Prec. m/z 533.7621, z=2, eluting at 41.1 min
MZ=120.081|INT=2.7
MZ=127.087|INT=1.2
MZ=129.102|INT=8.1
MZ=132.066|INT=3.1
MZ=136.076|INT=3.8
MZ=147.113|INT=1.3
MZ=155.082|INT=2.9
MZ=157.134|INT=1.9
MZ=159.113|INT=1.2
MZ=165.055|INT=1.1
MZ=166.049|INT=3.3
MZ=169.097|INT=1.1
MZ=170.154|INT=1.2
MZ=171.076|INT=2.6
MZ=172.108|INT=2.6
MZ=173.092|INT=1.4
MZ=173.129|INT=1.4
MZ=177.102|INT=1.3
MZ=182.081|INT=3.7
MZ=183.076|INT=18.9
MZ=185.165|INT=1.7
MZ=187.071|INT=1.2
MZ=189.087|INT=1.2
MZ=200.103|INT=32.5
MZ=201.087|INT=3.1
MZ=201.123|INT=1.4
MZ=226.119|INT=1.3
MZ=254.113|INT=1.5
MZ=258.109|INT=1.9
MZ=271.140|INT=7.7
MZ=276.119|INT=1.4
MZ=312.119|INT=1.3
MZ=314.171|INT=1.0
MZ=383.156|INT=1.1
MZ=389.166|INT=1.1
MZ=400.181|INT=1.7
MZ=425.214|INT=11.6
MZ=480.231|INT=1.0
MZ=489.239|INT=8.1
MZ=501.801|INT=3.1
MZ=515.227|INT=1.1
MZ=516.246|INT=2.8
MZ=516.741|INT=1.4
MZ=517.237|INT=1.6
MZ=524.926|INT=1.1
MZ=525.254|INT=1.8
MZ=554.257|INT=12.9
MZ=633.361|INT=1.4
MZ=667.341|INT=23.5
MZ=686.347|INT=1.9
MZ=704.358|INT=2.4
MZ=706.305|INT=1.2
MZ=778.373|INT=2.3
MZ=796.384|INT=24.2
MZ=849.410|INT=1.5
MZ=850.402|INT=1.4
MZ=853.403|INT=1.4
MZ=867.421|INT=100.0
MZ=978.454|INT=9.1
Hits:
#1 AQAELESRY, secure, 99%
Modifications: none
Formula: C45H71N13O17
Error: +0.5 ppm
Share of listed intensity explained: 80%
Bond coverage: 6 of 8
Species: Homo sapiens
Neutral mass: 1065.510 Da
Order taken from the database: A1-Q2, S7-R8
Assigned peaks: y7 = 867.421; b2 = 200.103; y6 = 796.384; y5 = 667.341; b2-NH3 = 183.076; y4 = 554.257; y3 = 425.214; y8-NH3 = 978.454; y8-H2O 2+ = 489.239; b3 = 271.140; imm(Y) = 136.076; y1 = 182.081; AE internal = 201.087; a2 = 172.108; y6-H2O = 778.373; b4 = 400.181; y7-H2O = 849.410; b3-NH3 = 254.113; AE-CO internal = 173.092; y7-NH3 = 850.402; b4-NH3 = 383.156; AEL internal = 314.171

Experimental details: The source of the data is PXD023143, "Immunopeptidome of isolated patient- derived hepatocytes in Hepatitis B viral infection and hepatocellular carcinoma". The sample comes from Homo sapiens. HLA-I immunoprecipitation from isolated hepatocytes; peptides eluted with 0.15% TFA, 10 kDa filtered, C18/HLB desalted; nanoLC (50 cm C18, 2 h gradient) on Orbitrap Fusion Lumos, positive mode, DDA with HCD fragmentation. The sample: extract: HLA-I bound peptides (immunoprecipitation). The peptides went into the measurement without being digested by a protease. Setup: Orbitrap Fusion Lumos, HCD.